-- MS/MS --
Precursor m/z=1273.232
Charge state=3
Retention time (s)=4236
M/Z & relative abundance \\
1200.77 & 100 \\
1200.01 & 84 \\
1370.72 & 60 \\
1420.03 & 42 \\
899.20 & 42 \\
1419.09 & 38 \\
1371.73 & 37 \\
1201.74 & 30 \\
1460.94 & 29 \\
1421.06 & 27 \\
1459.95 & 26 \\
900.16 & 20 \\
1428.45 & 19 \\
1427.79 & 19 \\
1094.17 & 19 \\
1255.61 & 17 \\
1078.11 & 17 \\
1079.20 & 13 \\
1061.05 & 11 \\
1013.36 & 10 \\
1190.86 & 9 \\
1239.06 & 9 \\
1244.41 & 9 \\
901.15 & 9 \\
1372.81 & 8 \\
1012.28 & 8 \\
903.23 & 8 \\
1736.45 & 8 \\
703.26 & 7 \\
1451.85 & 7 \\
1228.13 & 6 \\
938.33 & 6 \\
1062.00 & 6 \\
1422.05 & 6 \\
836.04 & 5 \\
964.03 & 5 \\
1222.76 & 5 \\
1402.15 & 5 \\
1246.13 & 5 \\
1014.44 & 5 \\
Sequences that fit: {"FWGDEAEENPDEPDGPSAADGESSTSQLPVDQLSIK": "90%"}
Formula: C162H241N41O66
Calculated monoisotopic mass: 3816.6762 Da
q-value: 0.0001
Measured neutral mass: 3816.674 Da
Matched peaks: y6 at 703.26, y8 at 899.20, y8 isotope at 900.16, y18^2 at 938.33, b8 at 964.03, y9 at 1012.28, b9-17 at 1061.05, b9-17 isotope at 1062.00, b9 at 1078.11, b9 isotope at 1079.20, y22^2 or b21^2 at 1094.17, y24-18^2 at 1190.86, y24^2 at 1200.01, y25-18^2 at 1255.61, y27^2 at 1370.72, b12-17 at 1402.15, b12 or y28-17^2 at 1419.09, y28^2 at 1427.79, b28^2 at 1459.95, b33^2 at 1736.45

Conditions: The proteins underwent trypsin digestion. Tandem mass spectra were obtained by CID. The fragment scans are low resolution (about ±0.5 m/z).